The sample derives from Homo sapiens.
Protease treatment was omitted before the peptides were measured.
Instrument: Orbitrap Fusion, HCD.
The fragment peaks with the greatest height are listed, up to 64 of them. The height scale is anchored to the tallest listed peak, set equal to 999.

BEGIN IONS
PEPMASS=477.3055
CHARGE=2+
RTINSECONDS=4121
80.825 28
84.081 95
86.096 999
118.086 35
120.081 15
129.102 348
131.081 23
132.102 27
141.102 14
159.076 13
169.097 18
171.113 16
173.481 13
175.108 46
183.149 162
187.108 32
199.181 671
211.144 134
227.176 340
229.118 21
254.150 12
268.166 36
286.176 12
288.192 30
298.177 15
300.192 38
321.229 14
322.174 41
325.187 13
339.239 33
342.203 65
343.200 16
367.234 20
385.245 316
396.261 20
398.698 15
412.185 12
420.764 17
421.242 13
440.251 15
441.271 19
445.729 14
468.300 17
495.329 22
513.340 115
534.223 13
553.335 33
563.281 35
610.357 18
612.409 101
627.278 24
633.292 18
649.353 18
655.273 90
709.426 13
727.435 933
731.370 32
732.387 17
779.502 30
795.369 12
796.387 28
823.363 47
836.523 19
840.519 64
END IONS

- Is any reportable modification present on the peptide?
  Modifications to report: none.

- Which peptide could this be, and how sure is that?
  {"LIDVKPLGV": "very high, 99%"}

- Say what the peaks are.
  y1: 118.086
y2: 175.108
y3: 288.192
y4: 385.245
y5: 513.340
y6: 612.409
y7: 727.435
y8: 840.519
y8^2: 420.764
b2: 227.176
b3: 342.203
b4: 441.271
b7: 779.502
b8: 836.523
y4-18: 367.234
y7-18: 709.426
a2: 199.181
prec-18^2: 468.300
LG internal: 171.113
PL-28 internal: 183.149
PL internal: 211.144
ID internal: 229.118
PLG internal: 268.166
KPL internal: 339.239
DVK internal: 343.200
KPLG internal: 396.261
DVKP internal: 440.251
imm(K-17): 84.081
imm(L/I): 86.096